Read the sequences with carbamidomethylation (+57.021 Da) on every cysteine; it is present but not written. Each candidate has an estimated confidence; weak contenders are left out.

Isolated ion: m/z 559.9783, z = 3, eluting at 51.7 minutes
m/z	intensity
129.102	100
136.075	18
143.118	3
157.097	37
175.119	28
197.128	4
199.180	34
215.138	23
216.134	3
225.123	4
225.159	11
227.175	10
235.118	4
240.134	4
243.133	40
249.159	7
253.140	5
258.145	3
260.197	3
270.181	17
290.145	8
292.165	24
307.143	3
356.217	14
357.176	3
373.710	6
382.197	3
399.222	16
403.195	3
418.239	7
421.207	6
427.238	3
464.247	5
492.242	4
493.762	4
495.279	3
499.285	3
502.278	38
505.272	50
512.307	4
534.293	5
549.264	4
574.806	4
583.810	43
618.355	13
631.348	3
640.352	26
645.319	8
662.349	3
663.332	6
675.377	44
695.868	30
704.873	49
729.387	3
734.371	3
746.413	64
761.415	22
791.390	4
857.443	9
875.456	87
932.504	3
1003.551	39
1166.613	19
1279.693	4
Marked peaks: a1 129.10, Y immonium 136.08, b1 157.10, y1 175.12, int(IE-CO) 215.14, int(SK) 216.13, int(IE-H2O) 225.12, int(KE-H2O) 240.13, int(IE) 243.13, y4²⁺ 253.14, int(KE) 258.15, b2 270.18, y2 290.15, int(YK) 292.17, int(IEL) 356.22, y7²⁺ 373.71, b3 399.22, int(YKE-H2O) 403.20, y3 418.24, int(YKE) 421.21, y11³⁺ 427.24, int(YKEA) 492.24, b8-NH3²⁺ 493.76, b8²⁺ 502.28, y4 505.27, b4 512.31, int(ELYK) 534.29, y10-H2O²⁺ 574.81, y10²⁺ 583.81, y5 618.36, y11-H2O²⁺ 631.35, y11²⁺ 640.35, y12-H2O²⁺ 695.87, y12²⁺ 704.87, y7-NH3 729.39, y7 746.41, y13²⁺ 761.42, y8-H2O 857.44, y8 875.46, b7 932.50, b8 1003.55, y10 1166.61, y11 1279.69
Peptide: (+43.01)-LIELYKEAGISKDR
Confidence: secure, 99%
Error: +2.0 ppm | Intensity explained: 84% | Organism: Homo sapiens | Observed mass: 1676.913 Da | Order not shown by the fragments: Y5-K6

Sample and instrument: The sample derives from Homo sapiens. The sample: clinical group: histologically normal; time: fetal; material: testis; extract: basic reversed-phase peptide fractionation; method: basic reversed-phase fractionation, LTQ Orbitrap Elite; fraction: 26. Protease: trypsin. Ions fragmented via HCD.